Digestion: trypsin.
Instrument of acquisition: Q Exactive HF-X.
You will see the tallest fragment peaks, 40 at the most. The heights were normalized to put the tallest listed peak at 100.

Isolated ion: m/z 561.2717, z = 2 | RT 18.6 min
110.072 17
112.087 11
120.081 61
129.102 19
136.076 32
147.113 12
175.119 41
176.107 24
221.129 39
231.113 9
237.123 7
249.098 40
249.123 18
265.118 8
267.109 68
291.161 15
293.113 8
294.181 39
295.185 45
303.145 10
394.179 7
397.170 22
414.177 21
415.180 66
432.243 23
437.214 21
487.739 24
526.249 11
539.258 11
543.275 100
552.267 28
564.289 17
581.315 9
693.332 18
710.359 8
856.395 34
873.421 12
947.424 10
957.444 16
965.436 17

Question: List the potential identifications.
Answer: FTYEYSRR
Conf.: confident, 99%

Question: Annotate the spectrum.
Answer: immonium F at 120.081; y1 at 175.119; a2 at 221.129; y6-NH3 at 856.395; immonium Y at 136.076; precursor-H2O++ at 552.267; y7++ at 487.739; y6++ at 437.214; y5-NH3 at 693.332; b2 at 249.123; y4-NH3 at 564.289; y7-NH3 at 957.444; y4++ at 291.161; y6 at 873.421; immonium R-NH3 at 112.087; b7 at 947.424; b2-H2O at 231.113; y4 at 581.315; internal-TY at 265.118; internal-YE at 293.113; y5 at 710.359; internal-TY-CO at 237.123; b3-H2O at 394.179

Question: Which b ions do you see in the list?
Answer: b2 and b7.

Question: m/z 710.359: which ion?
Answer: Peak m/z 710.359 -> y5: the last 5 residues (EYSRR), charge 1+.

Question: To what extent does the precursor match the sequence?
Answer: The theoretical m/z is 561.2724, which gives an error of -1.2 ppm.